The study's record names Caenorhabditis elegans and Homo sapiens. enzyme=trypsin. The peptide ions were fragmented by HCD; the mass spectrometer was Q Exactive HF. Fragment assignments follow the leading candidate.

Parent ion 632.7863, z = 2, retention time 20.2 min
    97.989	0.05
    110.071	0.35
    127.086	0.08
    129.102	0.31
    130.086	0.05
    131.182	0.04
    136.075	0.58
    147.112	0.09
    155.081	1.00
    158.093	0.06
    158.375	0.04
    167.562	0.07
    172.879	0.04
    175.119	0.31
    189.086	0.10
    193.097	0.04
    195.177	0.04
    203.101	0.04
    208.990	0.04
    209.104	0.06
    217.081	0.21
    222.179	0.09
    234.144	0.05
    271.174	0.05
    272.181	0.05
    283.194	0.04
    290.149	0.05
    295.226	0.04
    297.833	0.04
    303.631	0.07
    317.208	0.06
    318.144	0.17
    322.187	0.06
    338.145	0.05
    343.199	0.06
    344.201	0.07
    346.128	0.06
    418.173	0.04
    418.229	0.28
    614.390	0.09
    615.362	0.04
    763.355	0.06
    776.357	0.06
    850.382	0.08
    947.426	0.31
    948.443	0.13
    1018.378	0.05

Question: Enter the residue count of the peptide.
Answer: Residue count: 12.

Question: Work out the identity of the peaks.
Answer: 127.086 (a2) | 129.102 (y1-H2O) | 130.086 (y1-NH3) | 136.075 (imm(Y)) | 147.112 (y1) | 155.081 (b2) | 189.086 (SE-CO internal) | 217.081 (SE internal) | 234.144 (y2) | 290.149 (a3) | 318.144 (b3) | 418.229 (y4) | 850.382 (y8) | 947.426 (y9)

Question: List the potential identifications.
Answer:
1) PGYPSSEEPSSK, 0.99

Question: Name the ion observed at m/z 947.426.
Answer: The ion y9 gives the peak at m/z 947.426; it corresponds to the last 9 residues (PSSEEPSSK), charge 1+.

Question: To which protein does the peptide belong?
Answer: Protein FAM193B (FAM193B, Q96PV7, Homo sapiens), residues 684 to 695.

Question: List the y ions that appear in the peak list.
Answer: y1, y2, y4, y8 and y9.

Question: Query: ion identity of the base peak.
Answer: m/z 155.081 represents b2, namely the first 2 residues (PG), charge 1+.